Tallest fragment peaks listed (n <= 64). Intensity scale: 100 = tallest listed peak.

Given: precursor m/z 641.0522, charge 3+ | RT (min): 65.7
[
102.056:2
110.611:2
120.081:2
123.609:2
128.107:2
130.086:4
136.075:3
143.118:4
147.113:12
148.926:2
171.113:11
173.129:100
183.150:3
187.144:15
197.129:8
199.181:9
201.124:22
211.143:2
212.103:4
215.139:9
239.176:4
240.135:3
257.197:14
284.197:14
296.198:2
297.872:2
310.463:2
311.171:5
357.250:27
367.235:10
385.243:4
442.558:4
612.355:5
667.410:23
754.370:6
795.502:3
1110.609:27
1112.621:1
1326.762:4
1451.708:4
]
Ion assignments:
* 147.113 = y1 +K
* 357.250 = y3 +PI
* 667.410 = y6 +PNV
* 795.502 = y7 +K
* 1110.609 = y10 +GEE
* 612.355 = y11^2 +L
* 201.124 = b2 +SL
* 130.086 = y1-NH3
* 296.198 = b3-H2O
* 173.129 = a2
* 143.118 = int IG-CO
* 171.113 = int IG
* 183.150 = int PI-CO
* 187.144 = int IT-CO
* 197.129 = int VP
* 211.143 = int PI
* 212.103 = int PN
* 215.139 = int IT
* 284.197 = int LIG
* 311.171 = int PNV
* 385.243 = int GLIT
* 102.056 = Imm-E
Suggested sequence: SLIGLITLGEEKPNVPIK
Confidence: strong, 90%
Alternative assignments: none
Mods: none
Monoisotopic mass: 1920.1296 Da
Error: +2.7 ppm
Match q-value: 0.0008
Protein: Maltose/maltodextrin transport system permease protein (HMPREF9195_02127, A0AA87NQ75)
Location: 74-91

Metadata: Conditions of this sample: material: cell pellet. For digestion, trypsin was used. The instrument in this experiment was Q Exactive.